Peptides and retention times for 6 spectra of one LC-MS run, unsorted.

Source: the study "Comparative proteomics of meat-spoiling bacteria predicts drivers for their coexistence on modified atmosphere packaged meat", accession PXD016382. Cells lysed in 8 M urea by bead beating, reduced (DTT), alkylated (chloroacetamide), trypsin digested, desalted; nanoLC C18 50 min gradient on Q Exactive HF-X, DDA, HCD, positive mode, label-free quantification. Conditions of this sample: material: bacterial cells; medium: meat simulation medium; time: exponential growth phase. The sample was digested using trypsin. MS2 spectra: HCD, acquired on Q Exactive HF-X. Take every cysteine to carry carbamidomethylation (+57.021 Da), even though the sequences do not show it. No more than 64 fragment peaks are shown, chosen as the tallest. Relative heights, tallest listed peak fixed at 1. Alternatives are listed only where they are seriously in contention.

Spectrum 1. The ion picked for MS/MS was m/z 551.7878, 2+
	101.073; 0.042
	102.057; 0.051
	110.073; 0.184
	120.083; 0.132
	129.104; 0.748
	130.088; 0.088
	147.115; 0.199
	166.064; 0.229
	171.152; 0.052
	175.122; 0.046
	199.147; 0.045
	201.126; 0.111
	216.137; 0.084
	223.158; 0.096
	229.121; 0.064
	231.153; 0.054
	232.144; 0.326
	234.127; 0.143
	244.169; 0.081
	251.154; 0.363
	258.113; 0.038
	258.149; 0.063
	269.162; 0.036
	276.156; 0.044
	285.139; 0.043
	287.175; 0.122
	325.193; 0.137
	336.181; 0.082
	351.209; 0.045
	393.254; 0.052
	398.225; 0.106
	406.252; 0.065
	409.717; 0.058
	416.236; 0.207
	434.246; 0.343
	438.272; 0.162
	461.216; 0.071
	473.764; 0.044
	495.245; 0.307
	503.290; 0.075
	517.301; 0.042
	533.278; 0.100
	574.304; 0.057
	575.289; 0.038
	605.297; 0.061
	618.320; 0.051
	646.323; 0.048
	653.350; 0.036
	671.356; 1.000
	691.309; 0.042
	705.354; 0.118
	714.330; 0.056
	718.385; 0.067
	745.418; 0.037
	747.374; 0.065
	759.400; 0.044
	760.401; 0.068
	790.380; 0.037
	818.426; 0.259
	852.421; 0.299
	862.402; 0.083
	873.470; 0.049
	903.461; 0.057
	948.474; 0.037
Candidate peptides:
1. IHFSN[Deamidated]NIEK | 0.95
Assigned peaks: 129.104 = y1-H2O+, 251.154 = b2+, 495.245 = y8++, 852.421 = y7+, 147.115 = y1+, 110.073 = H immonium, 234.127 = b4-H2O++, 120.083 = F immonium, 705.354 = y6+, 398.225 = b3+, 223.158 = a2+, 130.088 = y1-NH3+, 503.290 = y4+, 258.149 = y2-H2O+, 714.330 = b6+, 102.057 = E immonium, 618.320 = y5+, 276.156 = y2+
Retention time: 33.8 min

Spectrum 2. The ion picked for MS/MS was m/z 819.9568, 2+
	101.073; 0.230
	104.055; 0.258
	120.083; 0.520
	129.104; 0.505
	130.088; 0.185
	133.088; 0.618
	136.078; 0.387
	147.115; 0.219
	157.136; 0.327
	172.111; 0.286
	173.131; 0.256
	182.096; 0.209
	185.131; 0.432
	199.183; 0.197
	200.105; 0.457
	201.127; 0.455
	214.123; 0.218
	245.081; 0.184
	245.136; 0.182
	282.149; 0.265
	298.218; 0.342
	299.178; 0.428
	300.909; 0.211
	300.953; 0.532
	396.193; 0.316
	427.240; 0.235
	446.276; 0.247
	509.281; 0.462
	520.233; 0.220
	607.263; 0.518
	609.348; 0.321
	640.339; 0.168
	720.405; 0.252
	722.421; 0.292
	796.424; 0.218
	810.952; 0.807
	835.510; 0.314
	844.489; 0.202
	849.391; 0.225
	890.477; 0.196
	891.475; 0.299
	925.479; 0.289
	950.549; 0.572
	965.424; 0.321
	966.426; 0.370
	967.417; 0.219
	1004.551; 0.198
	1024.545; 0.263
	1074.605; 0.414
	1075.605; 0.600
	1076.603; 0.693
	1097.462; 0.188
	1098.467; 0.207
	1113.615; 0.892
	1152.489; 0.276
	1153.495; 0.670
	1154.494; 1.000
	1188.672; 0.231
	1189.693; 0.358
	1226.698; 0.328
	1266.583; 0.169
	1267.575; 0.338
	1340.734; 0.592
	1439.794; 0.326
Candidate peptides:
1. QAVNLYDLLYGTIR | 0.99
Assigned peaks: 1113.615 = y9+, 810.952 = precursor-H2O++, 1340.734 = y11+, 950.549 = y8+, 509.281 = b5-NH3+, 200.105 = b2+, 299.178 = b3+, 136.078 = Y immonium, 1226.698 = y10+, 1439.794 = y12+, 609.348 = y5+, 396.193 = b4-NH3+, 835.510 = y7+, 722.421 = y6+, 172.111 = a2+, 282.149 = b3-NH3+, 720.405 = y12++, 446.276 = y4+, 101.073 = a1+, 182.096 = b2-H2O+
Retention time: 65.7 min

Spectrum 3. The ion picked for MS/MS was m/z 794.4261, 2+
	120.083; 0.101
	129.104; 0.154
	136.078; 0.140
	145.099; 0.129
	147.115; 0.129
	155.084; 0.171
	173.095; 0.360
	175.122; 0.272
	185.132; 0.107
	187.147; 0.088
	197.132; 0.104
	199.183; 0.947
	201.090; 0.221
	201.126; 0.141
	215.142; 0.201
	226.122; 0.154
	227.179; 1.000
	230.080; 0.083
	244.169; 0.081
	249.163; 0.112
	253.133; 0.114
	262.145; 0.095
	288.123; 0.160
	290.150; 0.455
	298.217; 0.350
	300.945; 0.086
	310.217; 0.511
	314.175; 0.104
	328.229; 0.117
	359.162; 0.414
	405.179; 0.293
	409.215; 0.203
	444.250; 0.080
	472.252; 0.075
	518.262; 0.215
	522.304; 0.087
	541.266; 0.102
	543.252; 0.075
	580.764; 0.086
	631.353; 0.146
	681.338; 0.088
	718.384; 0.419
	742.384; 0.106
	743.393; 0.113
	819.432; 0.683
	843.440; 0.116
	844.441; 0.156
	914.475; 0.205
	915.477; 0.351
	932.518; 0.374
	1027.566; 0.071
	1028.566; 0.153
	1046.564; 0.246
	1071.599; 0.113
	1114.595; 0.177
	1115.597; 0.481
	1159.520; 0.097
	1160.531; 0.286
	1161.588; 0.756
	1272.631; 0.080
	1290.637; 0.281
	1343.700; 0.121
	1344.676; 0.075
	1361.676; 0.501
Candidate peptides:
1. LLAEN[Deamidated]NLTSLIDDR | 0.98
Assigned peaks: 227.179 = b2+, 199.183 = a2+, 1161.588 = y10+, 819.432 = y7+, 1361.676 = y12+, 290.150 = y2+, 718.384 = y6+, 932.518 = y8+, 173.095 = int. AE-CO, 298.217 = b3+, 405.179 = y3+, 1290.637 = y11+, 175.122 = y1+, 1046.564 = y9+, 201.090 = int. AE, 518.262 = y4+, 215.142 = int. LT, 631.353 = y5+, 201.126 = int. SL, 185.132 = int. LA, 197.132 = int. LT-H2O, 314.175 = int. LAE, 187.147 = int. LT-CO, 681.338 = y12++, 230.080 = int. N[Deamidated]N, 1272.631 = y11-H2O+
Retention time: 56.4 min

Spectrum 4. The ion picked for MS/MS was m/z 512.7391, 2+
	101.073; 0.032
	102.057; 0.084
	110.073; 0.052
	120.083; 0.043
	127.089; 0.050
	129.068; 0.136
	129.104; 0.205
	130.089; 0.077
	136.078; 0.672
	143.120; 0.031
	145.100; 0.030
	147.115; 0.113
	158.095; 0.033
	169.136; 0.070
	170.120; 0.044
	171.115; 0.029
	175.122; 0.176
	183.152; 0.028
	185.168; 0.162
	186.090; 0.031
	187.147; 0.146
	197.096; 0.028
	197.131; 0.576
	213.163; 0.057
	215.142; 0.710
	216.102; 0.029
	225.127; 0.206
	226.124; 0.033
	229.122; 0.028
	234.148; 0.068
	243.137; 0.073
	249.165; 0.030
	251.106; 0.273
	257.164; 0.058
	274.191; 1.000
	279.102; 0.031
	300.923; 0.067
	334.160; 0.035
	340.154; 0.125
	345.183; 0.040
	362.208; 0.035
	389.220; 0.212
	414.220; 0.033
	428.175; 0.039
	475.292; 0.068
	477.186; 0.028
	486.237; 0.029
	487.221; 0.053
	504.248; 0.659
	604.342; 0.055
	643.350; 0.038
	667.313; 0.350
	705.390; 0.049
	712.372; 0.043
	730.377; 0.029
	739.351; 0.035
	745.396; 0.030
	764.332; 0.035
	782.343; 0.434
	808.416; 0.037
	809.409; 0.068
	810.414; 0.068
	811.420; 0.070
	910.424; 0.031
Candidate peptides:
1. EIDYN[Deamidated]DVR | 0.99
Assigned peaks: 274.191 = y2+, 215.142 = a2+, 136.078 = Y immonium, 504.248 = y4+, 782.343 = y6+, 667.313 = y5+, 251.106 = int. DY-CO, 389.220 = y3+, 225.127 = b2-H2O+, 175.122 = y1+, 340.154 = b3-H2O+, 102.057 = a1+, 243.137 = b2+, 257.164 = y2-NH3+, 487.221 = y4-NH3+, 764.332 = y6-H2O+, 334.160 = y5++, 158.095 = y1-NH3+, 279.102 = int. DY, 486.237 = y4-H2O+, 229.122 = int. ID
Retention time: 32.4 min

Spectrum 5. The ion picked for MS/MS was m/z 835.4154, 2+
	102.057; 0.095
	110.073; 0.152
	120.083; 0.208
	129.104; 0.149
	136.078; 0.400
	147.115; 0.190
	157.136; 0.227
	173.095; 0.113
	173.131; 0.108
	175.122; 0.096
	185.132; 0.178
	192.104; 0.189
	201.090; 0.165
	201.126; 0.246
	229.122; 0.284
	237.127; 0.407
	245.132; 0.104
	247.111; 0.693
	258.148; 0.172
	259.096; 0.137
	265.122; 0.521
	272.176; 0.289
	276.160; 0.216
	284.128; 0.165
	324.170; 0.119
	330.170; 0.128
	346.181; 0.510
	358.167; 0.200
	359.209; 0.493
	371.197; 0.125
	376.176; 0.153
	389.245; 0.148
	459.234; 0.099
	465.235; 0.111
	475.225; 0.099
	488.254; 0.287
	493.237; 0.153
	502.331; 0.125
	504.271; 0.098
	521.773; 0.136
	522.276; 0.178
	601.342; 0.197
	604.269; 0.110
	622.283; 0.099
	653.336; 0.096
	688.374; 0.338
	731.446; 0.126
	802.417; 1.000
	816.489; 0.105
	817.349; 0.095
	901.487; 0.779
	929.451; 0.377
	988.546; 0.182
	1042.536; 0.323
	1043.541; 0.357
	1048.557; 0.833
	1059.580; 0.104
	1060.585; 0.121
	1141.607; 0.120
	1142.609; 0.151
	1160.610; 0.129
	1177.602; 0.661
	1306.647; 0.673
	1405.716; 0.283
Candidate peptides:
1. YTVEEFVNSLESPR | 0.99
Assigned peaks: 802.417 = y7+, 1048.557 = y9+, 901.487 = y8+, 247.111 = b2-H2O+, 1306.647 = y11+, 1177.602 = y10+, 265.122 = b2+, 346.181 = b3-H2O+, 359.209 = y3+, 237.127 = a2+, 136.078 = Y immonium, 688.374 = y6+, 272.176 = y2+, 488.254 = y4+, 229.122 = int. VE, 1405.716 = y12+, 201.126 = int. TV, 120.083 = F immonium, 358.167 = int. VEE, 601.342 = y5+, 493.237 = b4+, 259.096 = int. EE, 330.170 = int. TVE, 604.269 = b5-H2O+, 173.131 = int. TV-CO, 622.283 = b5+, 475.225 = b4-H2O+, 175.122 = y1+, 102.057 = E immonium
Retention time: 59.2 min

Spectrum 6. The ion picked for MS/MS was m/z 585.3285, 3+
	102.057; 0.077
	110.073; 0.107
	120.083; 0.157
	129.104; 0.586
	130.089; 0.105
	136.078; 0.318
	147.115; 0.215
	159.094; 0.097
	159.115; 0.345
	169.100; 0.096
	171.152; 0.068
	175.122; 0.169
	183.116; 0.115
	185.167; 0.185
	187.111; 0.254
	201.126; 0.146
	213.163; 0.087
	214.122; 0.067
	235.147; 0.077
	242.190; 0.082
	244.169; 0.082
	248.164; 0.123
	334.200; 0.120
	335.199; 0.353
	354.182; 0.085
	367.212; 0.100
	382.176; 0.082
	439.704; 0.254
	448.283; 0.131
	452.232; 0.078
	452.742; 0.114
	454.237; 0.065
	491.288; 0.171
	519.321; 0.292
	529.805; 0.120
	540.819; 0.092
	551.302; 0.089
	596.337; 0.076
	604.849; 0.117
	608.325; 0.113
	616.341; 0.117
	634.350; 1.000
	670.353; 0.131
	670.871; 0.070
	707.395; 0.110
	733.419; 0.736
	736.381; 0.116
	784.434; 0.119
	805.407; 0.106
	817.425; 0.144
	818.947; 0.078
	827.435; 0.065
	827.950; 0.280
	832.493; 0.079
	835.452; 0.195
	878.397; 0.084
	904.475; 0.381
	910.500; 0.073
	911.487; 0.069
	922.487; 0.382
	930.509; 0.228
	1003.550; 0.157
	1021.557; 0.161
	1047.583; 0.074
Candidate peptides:
1. VSGGLHGVGASVVN[Deamidated]ALSTK | 0.99
Assigned peaks: 634.350 = y6+, 733.419 = y7+, 129.104 = y1-H2O+, 922.487 = b11+, 904.475 = b11-H2O+, 335.199 = y3+, 159.115 = a2+, 519.321 = y5+, 827.950 = y18++, 187.111 = b2+, 147.115 = y1+, 835.452 = b10+, 1021.557 = b12+, 1003.550 = b12-H2O+, 201.126 = int. LS, 448.283 = y4+, 248.164 = y2+, 784.434 = y17++, 616.341 = y6-H2O+, 183.116 = int. LS-H2O, 452.742 = b11-H2O++, 608.325 = b7+, 707.395 = b8+, 110.073 = H immonium, 130.089 = y1-NH3+, 367.212 = y7++, 159.094 = y3-H2O++, 169.100 = b2-H2O+, 551.302 = b6+, 832.493 = y8+, 818.947 = y18-H2O++, 1047.583 = y11+, 670.871 = y14++, 214.122 = int. GVG
Retention time: 41.8 min